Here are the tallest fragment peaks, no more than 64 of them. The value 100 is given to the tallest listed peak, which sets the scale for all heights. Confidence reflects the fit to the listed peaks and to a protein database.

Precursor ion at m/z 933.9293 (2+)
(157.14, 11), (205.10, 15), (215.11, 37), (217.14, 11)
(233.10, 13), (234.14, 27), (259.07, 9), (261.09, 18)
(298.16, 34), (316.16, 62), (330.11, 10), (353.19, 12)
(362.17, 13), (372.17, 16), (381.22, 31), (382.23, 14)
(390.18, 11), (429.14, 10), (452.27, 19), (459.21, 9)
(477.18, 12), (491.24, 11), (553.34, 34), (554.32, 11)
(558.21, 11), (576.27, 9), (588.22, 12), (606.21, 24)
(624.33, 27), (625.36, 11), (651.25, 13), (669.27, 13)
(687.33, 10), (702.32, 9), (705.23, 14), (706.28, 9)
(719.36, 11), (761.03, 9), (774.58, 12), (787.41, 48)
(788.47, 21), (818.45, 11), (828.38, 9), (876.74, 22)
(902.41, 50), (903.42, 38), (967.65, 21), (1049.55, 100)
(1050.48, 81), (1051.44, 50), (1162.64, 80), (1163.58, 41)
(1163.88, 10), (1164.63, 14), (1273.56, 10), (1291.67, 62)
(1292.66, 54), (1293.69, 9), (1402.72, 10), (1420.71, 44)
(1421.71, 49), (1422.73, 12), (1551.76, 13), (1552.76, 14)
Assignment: VDTMEELFDYATAFSK - secure
Chemical formula: C84H123N17O29S
Monoisotopic mass: 1865.8393 Da
Mass error: +2.5 ppm
Bonds covered: 13 of 15
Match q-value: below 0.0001
Precursor neutral mass: 1865.844 Da
Ion assignments:
y_9 1049.55
y_9 isotope 1050.48
y_10 1162.64
b_3 316.16
y_11 1291.67
y_11 isotope 1292.66
y_8 902.41
y_12 isotope 1421.71
y_7 787.41
y_12 1420.71
y_10 isotope 1163.58
b_2 215.11
b_3-H2O 298.16
y_5 553.34
y_3 381.22
y_2 234.14
y_6 624.33
y_7 isotope 788.47
y_4 452.27
b_6 705.23
y_13 isotope 1552.76
y_13 1551.76
b_7 818.45
b_5-H2O 558.21
y_5 isotope 554.32
y_2-NH3 217.14
y_6 isotope 625.36
b_6-H2O 687.33
b_4-H2O 429.14
y_12-H2O 1402.72
b_5 576.27
b_6 isotope 706.28

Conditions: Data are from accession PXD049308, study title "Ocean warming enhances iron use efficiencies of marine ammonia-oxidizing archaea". Species of origin: Nitrosopumilus maritimus SCM1. Protease for the digest: trypsin. The data come from Orbitrap Fusion. Fragment masses are of low resolution, good to about 0.5 m/z.